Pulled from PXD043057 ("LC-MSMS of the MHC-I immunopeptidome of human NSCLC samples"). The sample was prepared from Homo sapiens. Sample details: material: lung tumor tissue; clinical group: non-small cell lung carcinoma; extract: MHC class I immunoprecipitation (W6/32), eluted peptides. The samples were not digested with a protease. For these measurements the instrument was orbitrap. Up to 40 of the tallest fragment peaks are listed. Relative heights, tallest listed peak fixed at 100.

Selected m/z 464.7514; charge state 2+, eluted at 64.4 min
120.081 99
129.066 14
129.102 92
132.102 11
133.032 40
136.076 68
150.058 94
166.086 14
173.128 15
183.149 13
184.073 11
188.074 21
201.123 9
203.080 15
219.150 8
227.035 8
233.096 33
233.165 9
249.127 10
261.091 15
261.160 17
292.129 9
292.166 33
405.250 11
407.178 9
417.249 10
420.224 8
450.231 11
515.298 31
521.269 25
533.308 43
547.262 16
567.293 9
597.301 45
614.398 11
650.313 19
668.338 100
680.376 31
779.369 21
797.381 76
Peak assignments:
mz,ion
120.081,F immonium
129.066,b2
136.076,Y immonium
150.058,y1
249.127,y2
292.129,b3
405.250,internal YKI
420.224,b4
515.298,b5-H2O
533.308,b5
680.376,b6
Interpretation: GAYKIFVM (prob. 80%); KYQFLVM (prob. 20%)
More than one peptide fits the precursor and some of the fragments.
Measured neutral mass: 927.488 Da